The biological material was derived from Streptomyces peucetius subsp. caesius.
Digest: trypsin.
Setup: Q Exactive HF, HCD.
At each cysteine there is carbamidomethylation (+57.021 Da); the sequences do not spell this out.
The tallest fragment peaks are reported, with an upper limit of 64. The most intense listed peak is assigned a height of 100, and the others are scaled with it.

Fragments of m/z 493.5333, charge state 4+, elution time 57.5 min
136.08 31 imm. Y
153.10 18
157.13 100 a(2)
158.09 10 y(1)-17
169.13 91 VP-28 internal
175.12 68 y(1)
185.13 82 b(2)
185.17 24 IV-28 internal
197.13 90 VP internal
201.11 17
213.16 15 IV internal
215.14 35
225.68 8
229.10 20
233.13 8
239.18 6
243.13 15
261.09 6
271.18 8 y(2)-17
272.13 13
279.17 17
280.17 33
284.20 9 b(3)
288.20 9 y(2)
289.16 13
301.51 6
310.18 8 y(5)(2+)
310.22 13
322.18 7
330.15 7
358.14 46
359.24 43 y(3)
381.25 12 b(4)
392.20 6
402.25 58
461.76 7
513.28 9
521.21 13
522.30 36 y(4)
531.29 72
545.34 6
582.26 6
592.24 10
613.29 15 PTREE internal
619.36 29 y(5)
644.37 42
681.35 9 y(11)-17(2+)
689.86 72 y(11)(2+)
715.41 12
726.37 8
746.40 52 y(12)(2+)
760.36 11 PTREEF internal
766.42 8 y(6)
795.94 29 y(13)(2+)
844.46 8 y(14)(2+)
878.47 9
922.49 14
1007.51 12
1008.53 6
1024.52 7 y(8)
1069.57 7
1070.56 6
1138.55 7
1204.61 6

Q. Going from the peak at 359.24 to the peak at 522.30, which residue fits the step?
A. A difference of 163.06 is observed; it matches tyrosine (Y), residue mass 163.06.

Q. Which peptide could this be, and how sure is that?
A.
1. AIVPVLPTREEFPYAIR: near certain, 99%

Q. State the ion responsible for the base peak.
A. m/z 157.13 is due to a(2), that is, the first 2 residues (AI), charge 1+, minus CO.

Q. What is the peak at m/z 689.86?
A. m/z 689.86 represents y(11)(2+), namely the last 11 residues (PTREEFPYAIR), charge 2+.